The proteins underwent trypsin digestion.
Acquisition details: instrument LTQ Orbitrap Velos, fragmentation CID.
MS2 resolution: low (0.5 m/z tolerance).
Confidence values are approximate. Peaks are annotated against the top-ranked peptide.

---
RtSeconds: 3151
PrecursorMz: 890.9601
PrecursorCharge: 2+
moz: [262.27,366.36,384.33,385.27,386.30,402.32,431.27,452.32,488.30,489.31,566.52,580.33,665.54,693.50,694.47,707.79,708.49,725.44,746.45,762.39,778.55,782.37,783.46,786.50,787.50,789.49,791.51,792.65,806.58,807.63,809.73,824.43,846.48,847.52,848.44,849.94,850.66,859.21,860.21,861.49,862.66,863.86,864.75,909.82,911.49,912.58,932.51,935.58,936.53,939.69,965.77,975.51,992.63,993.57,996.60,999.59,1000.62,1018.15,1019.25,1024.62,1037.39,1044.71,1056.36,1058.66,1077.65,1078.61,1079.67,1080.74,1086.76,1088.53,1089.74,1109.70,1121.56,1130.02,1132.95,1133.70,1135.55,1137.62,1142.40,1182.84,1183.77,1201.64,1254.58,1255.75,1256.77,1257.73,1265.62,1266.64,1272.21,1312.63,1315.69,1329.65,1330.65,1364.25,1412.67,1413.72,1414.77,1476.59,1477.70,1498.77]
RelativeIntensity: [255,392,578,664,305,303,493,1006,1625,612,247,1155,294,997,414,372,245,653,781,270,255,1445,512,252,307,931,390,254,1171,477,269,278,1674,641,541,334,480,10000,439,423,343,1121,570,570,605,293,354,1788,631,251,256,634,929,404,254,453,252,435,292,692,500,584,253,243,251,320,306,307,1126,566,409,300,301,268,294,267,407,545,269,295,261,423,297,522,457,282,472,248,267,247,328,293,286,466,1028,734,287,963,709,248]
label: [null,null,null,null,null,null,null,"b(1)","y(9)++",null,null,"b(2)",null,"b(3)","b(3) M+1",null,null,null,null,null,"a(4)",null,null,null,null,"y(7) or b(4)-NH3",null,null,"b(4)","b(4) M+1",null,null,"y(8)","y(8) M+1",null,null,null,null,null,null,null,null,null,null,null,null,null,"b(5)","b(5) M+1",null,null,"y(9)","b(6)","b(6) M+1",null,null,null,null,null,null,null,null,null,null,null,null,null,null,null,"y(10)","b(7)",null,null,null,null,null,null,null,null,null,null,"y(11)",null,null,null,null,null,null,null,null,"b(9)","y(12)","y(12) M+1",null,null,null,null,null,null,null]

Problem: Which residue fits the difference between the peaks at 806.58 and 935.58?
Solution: Delta = 129.00; match: glutamate (E) (residue mass 129.04).

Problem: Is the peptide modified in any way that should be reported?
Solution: Yes. Present: an iTRAQ 8-plex tag on the N-terminus and oxidation on M11.

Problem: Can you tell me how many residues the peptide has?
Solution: The peptide is 13 residues long.

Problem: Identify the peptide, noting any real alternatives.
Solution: [iTRAQ8plex]-FQLLEGPPESM[Oxidation]GR
Reliability: 0.99
Other candidates: none

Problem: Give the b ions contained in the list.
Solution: b1, b2, b3, b4, b5, b6, b7 and b9.